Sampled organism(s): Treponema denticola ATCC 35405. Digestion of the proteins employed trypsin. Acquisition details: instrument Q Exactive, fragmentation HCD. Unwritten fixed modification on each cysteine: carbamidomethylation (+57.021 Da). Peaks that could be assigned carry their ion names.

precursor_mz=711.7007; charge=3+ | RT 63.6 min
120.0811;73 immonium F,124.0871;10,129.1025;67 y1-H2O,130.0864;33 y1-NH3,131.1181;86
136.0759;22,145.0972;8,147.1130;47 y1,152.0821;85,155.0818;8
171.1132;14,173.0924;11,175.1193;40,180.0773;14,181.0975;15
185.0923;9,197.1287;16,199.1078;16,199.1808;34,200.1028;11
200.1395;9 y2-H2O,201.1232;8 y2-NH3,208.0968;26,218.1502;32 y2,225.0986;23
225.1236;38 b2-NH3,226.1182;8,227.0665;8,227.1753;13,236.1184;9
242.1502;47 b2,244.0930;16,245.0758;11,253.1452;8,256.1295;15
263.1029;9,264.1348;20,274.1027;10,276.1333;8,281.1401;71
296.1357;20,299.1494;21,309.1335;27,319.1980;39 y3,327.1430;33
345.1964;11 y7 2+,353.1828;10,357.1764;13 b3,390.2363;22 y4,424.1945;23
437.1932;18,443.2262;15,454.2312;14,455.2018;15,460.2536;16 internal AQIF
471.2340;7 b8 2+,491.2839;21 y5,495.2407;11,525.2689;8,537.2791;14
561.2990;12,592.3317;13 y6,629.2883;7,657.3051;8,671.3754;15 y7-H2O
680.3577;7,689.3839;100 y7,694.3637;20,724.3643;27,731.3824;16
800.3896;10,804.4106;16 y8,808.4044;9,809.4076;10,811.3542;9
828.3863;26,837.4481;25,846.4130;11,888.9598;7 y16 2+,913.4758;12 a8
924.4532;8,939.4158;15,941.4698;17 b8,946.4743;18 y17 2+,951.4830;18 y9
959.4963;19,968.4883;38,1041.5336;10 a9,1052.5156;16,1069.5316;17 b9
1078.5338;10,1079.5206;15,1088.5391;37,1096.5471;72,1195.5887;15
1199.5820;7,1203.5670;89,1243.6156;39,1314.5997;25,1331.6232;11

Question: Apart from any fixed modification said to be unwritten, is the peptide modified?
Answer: Modifications to report: none.

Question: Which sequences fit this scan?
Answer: LQDELDRAQIFDPTTATAK
P(correct): 99%

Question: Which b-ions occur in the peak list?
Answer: b2, b3, b8 and b9.

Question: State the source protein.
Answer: Transcription elongation factor GreA (greA, Q73J81), residues 806 to 824.

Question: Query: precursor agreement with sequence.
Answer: By calculation the m/z is 711.6989, which means an error of +2.5 ppm.